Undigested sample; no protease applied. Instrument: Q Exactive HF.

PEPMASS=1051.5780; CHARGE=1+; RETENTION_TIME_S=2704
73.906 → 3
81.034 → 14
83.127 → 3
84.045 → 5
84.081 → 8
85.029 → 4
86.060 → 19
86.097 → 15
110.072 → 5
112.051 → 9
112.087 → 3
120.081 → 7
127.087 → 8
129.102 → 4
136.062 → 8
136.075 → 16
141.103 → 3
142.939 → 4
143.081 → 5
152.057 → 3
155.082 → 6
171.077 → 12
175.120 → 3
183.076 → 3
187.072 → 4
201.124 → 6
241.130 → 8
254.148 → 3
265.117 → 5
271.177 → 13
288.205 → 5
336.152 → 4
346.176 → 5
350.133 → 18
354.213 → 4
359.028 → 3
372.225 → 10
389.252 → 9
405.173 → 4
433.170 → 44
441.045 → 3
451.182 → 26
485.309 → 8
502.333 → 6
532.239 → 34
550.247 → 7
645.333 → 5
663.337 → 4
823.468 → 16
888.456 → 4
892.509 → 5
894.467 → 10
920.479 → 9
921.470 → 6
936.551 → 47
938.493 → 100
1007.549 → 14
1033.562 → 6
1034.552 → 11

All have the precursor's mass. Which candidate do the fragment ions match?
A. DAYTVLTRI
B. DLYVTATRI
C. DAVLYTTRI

Answer: A

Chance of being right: 0.99
Peak assignments:
- 288.205: y2
- 389.252: y3
- 502.333: y4
- 936.551: y8
- 187.072: b2
- 350.133: b3
- 451.182: b4
- 550.247: b5
- 663.337: b6
- 920.479: b8
- 485.309: y4-NH3
- 433.170: b4-H2O
- 532.239: b5-H2O
- 645.333: b6-H2O
- 1033.562: prec-H2O
- 1034.552: prec-NH3
- 201.124: int(TV)
- 265.117: int(YT)
- 86.097: immonium L/I
- 112.087: immonium R-NH3
- 136.075: immonium Y